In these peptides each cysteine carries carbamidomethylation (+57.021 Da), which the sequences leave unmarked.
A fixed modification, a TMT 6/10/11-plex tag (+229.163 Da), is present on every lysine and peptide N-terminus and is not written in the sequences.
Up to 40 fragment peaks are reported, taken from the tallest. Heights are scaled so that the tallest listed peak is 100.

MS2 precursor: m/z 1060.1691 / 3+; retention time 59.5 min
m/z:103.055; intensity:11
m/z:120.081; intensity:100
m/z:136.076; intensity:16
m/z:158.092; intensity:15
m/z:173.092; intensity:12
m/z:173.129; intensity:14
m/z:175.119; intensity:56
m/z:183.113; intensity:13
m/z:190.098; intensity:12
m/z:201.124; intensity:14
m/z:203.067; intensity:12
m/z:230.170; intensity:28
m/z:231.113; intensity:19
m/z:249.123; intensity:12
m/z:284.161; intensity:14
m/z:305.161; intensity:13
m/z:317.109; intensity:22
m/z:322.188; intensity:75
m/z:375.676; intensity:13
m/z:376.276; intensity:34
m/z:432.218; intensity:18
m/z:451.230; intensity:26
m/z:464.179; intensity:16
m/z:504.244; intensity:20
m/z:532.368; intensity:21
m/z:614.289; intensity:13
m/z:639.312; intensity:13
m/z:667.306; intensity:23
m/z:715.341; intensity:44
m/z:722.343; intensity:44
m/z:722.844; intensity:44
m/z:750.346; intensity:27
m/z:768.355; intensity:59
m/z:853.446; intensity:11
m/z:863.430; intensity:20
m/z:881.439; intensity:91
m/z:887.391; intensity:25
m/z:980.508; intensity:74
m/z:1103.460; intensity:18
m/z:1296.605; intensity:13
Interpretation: CNYTIVSDNFFTVTALSEGDTYEFR, very high
Calculated mass: 3177.4804 Da
Intensity explained: 81%
Bonds covered: 13 of 24
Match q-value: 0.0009
Protein's organism: Mus musculus
Residues whose order the peaks leave open: C1-N2, S7-N9, F10-L16, S17-E18, G19-D20
Peak annotations: {"120.081": "F immonium", "136.076": "Y immonium", "158.092": "y1-NH3", "173.092": "int(TA)", "173.129": "int(TV-CO)", "175.119": "y1", "183.113": "int(TV-H2O)", "201.124": "int(TV)", "203.067": "int(SD)", "230.170": "cleaved tag", "231.113": "int(FT-H2O)", "249.123": "int(FT)", "305.161": "y2-NH3", "317.109": "int(SDN)", "322.188": "y2", "451.230": "y3", "464.179": "int(SDNF)", "504.244": "b2", "614.289": "y4", "639.312": "a3", "667.306": "b3", "715.341": "y5", "750.346": "b4-H2O", "768.355": "b4", "853.446": "a5", "863.430": "b5-H2O", "881.439": "b5", "887.391": "y7", "980.508": "b6", "1103.460": "y9", "1296.605": "b9"}

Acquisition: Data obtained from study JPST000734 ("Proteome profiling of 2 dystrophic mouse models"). Organism of origin: Mus musculus. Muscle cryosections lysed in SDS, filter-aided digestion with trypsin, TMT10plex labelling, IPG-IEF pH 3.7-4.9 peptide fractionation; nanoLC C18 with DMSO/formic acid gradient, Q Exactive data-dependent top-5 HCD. Sample conditions: strain: C57BL/6 background; material: tibialis anterior muscle; health: mixed: healthy and Duchenne muscular dystrophy models; time: 80 weeks of age; multiplexed genotypes: wild type, mdx, mdx52 (3 mice each); fraction: IEF fraction 12. The proteins underwent trypsin digestion. These are HCD spectra acquired on Q Exactive.